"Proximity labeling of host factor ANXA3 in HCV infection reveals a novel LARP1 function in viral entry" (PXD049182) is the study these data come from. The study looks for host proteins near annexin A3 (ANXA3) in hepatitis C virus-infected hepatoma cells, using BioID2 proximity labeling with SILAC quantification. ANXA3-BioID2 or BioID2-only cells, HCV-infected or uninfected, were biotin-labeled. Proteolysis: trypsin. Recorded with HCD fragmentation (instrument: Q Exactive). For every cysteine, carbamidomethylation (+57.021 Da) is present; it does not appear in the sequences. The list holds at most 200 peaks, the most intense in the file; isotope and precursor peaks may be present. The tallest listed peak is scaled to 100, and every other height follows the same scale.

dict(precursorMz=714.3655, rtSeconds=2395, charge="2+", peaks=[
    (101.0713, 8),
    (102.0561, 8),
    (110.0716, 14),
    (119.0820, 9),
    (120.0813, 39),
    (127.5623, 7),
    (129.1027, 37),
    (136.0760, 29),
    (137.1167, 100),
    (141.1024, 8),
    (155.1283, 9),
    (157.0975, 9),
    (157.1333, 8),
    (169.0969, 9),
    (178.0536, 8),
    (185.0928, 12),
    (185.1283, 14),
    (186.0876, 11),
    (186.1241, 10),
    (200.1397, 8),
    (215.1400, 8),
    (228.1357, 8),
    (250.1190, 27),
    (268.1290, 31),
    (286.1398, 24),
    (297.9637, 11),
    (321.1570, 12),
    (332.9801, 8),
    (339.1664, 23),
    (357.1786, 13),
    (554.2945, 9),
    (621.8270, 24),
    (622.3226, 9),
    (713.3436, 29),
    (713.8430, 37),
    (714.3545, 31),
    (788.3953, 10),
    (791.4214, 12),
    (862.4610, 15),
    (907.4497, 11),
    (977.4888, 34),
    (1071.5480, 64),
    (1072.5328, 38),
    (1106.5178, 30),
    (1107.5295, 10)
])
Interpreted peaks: y1 +R[+10.0083] = 185.1283 | y5 = 554.2945 | y7 +FS = 788.3953 | y10 +PSV = 1071.5480 | b2 +SP = 185.0928 | b3 +T = 286.1398 | b4 +A = 357.1786 | b11 = 1072.5328 | b3-H2O = 268.1290 | b4-H2O = 339.1664 | a2 = 157.0975 | imm. F = 120.0813
Possible peptides: {"SPTAPSVFSPTGNR[+10.0083]": "high"}
Precursor mass error: +5.9 ppm
Intensity explained: 32%
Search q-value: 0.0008
Measured neutral mass: 1426.716 Da
Stretches of unproven order: S1-P2, P5-V7, F8-S9, P10-T11, G12-N13